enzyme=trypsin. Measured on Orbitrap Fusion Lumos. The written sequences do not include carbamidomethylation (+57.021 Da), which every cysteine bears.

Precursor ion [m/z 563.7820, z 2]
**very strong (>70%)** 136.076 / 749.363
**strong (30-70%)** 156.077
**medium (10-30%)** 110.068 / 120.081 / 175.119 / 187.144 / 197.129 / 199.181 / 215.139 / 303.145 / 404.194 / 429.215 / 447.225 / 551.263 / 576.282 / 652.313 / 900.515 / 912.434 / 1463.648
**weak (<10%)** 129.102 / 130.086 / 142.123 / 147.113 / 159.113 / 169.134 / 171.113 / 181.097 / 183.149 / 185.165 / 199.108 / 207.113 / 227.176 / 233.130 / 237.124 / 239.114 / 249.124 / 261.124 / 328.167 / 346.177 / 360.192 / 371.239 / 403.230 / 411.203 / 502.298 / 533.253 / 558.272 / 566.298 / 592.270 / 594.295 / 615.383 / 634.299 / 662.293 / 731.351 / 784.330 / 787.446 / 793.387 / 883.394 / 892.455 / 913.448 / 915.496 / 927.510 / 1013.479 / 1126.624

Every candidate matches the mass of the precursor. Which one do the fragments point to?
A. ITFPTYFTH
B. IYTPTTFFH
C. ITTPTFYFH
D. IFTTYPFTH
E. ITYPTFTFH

E

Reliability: near certain, 99%
Fragment assignments:
156.077,y1
303.145,y2
404.194,y3
551.263,y4
652.313,y5
749.363,y6
912.434,y7
1013.479,y8
215.139,b2
533.253,y4-H2O
634.299,y5-H2O
731.351,y6-H2O
197.129,b2-H2O
360.192,b3-H2O
187.144,a2
171.113,int(PT-CO)
181.097,int(PT-H2O)
199.108,int(PT)
233.130,int(YP-CO)
249.124,int(TF)
261.124,int(YP)
328.167,int(PTF-H2O)
346.177,int(PTF)
447.225,int(PTFT)
594.295,int(PTFTF)
120.081,immonium F
136.076,immonium Y